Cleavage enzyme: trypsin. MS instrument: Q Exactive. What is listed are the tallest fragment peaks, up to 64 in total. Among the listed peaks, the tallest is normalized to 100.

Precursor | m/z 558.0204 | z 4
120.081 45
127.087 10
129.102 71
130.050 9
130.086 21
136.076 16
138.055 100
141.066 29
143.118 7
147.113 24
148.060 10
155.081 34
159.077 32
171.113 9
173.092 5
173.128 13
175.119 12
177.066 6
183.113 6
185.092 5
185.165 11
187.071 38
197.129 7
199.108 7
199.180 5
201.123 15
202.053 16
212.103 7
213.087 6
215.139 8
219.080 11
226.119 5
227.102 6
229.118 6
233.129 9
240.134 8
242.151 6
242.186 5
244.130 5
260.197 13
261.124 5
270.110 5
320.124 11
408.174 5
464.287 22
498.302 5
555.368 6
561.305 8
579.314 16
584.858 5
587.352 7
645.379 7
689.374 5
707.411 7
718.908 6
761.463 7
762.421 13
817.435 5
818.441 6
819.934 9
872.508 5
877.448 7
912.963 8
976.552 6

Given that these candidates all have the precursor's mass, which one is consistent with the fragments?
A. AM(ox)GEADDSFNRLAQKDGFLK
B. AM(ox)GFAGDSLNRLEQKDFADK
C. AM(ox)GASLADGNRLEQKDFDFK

A = AM(ox)GEADDSFNRLAQKDGFLK. b and y ions with a match: 11 for A, 2 for B and 2 for C.

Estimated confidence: confident
Ions assigned:
129.102	y1-H2O
120.081	imm(F)
155.081	b2-CH4SO
147.113	y1
464.287	y4
130.086	y1-NH3
579.314	y5
260.197	y2
762.421	y13^2
320.124	int DGF
219.080	b2
819.934	y14^2
912.963	y16^2
561.305	y5-H2O
707.411	y6
212.103	b3-CH4SO
877.448	y15^2
718.908	y12^2
818.441	y7-NH3
242.186	y2-H2O